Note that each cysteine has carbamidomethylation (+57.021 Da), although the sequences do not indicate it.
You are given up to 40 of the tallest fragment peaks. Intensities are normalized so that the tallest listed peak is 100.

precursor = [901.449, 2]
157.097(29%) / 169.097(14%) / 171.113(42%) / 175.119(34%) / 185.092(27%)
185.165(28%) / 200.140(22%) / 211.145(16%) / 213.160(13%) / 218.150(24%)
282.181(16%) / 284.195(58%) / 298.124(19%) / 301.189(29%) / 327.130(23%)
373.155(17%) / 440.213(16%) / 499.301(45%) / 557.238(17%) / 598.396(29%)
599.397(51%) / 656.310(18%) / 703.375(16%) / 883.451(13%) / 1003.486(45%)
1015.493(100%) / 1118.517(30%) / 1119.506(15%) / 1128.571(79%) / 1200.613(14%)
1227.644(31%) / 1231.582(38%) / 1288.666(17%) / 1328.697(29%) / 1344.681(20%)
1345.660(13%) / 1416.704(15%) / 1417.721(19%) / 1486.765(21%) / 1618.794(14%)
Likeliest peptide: ENTIIIDGAGDASAIEGR (90%)
Molecular formula: C74H124N22O30; Monoisotopic mass: 1800.8854 Da; Bond coverage: 6 of 17; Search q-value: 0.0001; Source protein: Chaperonin GroEL (groEL, Q1LQS4); Protein's organism: Cupriavidus metallidurans; Neutral mass: 1800.883 Da; Stretches of unproven order: E1-I4, G8-D11, A12-G17
Interpreted peaks: 175.12 [y1]; 327.13 [b3-18]; 440.21 [b4-18]; 703.38 [y7]; 1003.49 [y11]; 1118.52 [y12]; 1231.58 [y13]; 1344.68 [y14]

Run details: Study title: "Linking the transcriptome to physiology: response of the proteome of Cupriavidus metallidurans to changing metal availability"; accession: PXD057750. Organism(s): Cupriavidus metallidurans CH34. Digested with trypsin. Spectra were acquired by HCD fragmentation; the instrument was Orbitrap Exploris 480.